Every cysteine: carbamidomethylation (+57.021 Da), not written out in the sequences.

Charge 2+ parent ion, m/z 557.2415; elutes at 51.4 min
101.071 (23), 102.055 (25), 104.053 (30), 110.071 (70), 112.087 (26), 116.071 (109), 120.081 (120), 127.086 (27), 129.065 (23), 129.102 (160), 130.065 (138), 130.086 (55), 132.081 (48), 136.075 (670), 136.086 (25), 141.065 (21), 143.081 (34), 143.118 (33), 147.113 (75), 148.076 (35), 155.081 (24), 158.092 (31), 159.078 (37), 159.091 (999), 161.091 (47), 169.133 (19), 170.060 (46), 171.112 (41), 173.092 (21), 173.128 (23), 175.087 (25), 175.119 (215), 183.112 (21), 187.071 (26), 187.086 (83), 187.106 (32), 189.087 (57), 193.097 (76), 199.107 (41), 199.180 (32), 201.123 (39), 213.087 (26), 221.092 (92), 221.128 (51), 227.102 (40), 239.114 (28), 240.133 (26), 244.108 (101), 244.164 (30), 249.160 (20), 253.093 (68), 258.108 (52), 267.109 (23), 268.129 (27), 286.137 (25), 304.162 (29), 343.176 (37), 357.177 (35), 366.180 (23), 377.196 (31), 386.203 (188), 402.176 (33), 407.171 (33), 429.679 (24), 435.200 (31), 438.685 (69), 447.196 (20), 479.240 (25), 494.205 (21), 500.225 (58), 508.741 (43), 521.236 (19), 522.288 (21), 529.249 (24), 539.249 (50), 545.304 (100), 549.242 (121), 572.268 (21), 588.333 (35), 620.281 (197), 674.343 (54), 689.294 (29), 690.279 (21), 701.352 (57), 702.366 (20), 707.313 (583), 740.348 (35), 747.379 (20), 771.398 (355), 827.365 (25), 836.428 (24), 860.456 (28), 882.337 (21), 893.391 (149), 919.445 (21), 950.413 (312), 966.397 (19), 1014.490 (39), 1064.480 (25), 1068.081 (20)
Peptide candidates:
#1 YGWSANMER (confidence 0.99)
Modified residues: none
Calculated mass: 1112.4709 Da
Precursor mass error: -2.2 ppm
Organism: Marchantia polymorpha
Order taken from the database: none
Peak identities:
102.06  imm(E)
104.05  imm(M)
112.09  imm(R-NH3)
136.08  imm(Y)
141.07  internal SA-H2O
158.09  y1-NH3
159.08  internal SA
159.09  imm(W)
175.12  y1
193.10  a2
221.09  b2
244.11  internal GW
304.16  y2
402.18  internal GWSA
407.17  b3
435.20  y3
438.69  y7-NH3++
447.20  y7++
494.21  b4
549.24  y4
620.28  y5
689.29  y6-H2O
690.28  y6-NH3
707.31  y6
893.39  y7
950.41  y8
Further peaks fit a co-eluting peptide: VGWPETAPTR [z=2] - b3 343.18, y5 545.30, y6 674.34, y7 771.40

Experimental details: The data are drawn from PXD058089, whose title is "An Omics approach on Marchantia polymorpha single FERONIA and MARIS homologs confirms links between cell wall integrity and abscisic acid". Source species: Marchantia polymorpha. Experimental condition: run type: fraction series; material: thallus with rhizoids; pooled conditions: Tak-1, Tak-2, Mpfer-1, Mpmri-1; extract: strong cation exchange fractionation; fraction: SCX fraction 8. Proteins were subjected to digestion with trypsin. Peptides were fragmented with HCD and the spectra were recorded on Q Exactive Plus.